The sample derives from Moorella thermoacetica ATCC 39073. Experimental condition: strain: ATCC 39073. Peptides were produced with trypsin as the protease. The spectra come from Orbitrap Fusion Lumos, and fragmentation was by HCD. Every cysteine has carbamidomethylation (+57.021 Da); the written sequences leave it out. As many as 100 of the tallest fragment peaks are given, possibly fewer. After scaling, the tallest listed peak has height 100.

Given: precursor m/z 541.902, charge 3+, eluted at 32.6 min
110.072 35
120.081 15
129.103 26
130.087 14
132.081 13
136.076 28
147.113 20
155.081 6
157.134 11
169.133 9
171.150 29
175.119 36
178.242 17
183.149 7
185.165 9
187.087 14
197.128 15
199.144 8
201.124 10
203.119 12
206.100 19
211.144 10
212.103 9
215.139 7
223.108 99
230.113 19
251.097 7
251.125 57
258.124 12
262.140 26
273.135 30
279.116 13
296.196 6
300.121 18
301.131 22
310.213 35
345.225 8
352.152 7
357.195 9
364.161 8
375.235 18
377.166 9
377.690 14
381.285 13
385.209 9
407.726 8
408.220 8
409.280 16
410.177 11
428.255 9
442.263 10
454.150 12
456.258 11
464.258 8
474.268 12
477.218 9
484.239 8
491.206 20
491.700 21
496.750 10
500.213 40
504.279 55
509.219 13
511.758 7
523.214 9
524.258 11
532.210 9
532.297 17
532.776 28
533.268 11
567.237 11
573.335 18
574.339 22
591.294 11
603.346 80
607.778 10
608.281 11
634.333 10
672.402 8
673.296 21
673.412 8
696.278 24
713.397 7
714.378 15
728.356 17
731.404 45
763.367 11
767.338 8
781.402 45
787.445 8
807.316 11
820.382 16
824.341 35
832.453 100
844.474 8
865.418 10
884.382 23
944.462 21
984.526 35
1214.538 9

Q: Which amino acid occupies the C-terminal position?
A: Lysine, written K.

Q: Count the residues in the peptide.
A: 13 residues in total.

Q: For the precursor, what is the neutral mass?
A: By the relation M = (m/z − 1.00728) × 3, M is 1622.684 Da.

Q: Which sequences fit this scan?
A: MFMGEYHHTIDDK
Probability: 99%

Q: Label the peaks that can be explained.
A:
  147.113 y1
  262.140 y2
  377.166 y3
  591.294 y5
  728.356 y6
  865.418 y7
  1214.538 y10
  607.778 y10²⁺
  673.296 y11²⁺
  279.116 b2
  129.103 y1-H2O
  130.087 y1-NH3
  251.125 a2
  110.072 immonium H
  120.081 immonium F
  136.076 immonium Y
  608.281 y10²⁺ iso1
Probable co-eluting peptide: SYTQVEISR, 2+, precursor 541.78. Ions: y1 175.119, b3 352.152, y3 375.235, y4 504.279, y5 603.346, y6 731.404, y7 832.453